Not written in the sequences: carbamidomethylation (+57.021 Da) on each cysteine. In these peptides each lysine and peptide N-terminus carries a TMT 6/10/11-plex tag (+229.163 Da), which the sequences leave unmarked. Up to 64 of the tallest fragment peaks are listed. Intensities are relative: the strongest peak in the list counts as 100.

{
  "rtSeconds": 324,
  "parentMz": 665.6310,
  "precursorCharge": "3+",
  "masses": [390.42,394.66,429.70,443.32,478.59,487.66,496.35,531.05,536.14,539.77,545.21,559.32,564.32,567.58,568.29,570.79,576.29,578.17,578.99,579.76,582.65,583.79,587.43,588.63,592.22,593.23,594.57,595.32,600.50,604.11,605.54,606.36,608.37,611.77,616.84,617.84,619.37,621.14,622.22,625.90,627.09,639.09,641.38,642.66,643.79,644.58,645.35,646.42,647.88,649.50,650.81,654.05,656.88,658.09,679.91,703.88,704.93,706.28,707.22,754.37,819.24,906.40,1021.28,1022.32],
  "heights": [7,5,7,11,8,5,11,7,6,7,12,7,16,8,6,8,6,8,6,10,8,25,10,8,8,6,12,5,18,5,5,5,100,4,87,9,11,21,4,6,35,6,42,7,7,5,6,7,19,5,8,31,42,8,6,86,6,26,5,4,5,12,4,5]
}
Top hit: QHS[Phospho]PGSADSLSNDSQR
Probability: 0.65
Could also be: QHSPGS[Phospho]ADSLSNDSQR 0.20
The doubt is over which residue is modified.
Source protein: Protein CBFA2T2 (CBFA2T2, O43439)
Protein positions: 407-422
Protein's organism: Homo sapiens
Assignments for the leading candidate:
mz,ion
619.37,y5
706.28,y6
906.40,y8
545.21,b8^2
564.32,b3-H3PO4
496.35,b8-H3PO4^2
539.77,b9-H3PO4^2
579.76,b9-H2O^2
754.37,b13-H3PO4^2
707.22,y6+i

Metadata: Material from Homo sapiens was analysed. Experimental condition: strain: HEK293T; material: cells; extract: phosphopeptide enrichment (Fe-NTA); fraction: 5. Cleaved with trypsin. Measured on Orbitrap Fusion Lumos (CID). Fragment masses are of low resolution, good to about 0.5 m/z.